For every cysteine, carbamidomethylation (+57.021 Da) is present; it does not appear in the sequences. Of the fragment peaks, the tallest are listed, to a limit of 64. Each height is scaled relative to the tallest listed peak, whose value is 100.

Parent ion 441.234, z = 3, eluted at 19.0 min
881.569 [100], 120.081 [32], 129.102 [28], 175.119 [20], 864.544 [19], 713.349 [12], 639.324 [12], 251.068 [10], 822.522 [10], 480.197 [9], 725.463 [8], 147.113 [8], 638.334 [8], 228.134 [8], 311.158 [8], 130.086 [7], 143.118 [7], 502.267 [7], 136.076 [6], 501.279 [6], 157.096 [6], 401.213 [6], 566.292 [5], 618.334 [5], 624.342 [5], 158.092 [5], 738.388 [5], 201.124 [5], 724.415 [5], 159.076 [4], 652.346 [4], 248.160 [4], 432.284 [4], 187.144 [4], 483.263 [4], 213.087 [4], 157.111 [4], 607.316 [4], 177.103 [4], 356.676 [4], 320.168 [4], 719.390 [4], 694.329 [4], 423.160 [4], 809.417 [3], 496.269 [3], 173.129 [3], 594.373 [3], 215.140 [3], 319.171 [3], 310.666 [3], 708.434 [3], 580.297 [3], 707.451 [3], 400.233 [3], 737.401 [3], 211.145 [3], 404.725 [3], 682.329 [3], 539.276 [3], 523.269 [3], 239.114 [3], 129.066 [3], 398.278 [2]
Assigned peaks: 158.092 is y1-NH3, 175.119 is y1, 311.158 is y5-H2O^2, 320.168 is y5^2, 401.213 is y3, 483.263 is y9^2, 502.267 is y4, 566.292 is b6-H2O, 639.324 is y5, 738.388 is y6, 809.417 is y7
Best hit: QEVGVAVHTPQ[+0.9840]R
ID confidence: very likely
Theoretical neutral mass: 1320.6786 Da
Source protein: Laminin subunit alpha-5 (LAMA5, O15230)
Position in protein: 1122-1133
Protein's organism: Homo sapiens
Precursor neutral mass: 1320.680 Da

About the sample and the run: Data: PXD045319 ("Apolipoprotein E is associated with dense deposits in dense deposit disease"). The sample is from Homo sapiens. Experimental condition: material: laser-microdissected glomeruli (FFPE kidney biopsy). Enzyme used for proteolysis: trypsin.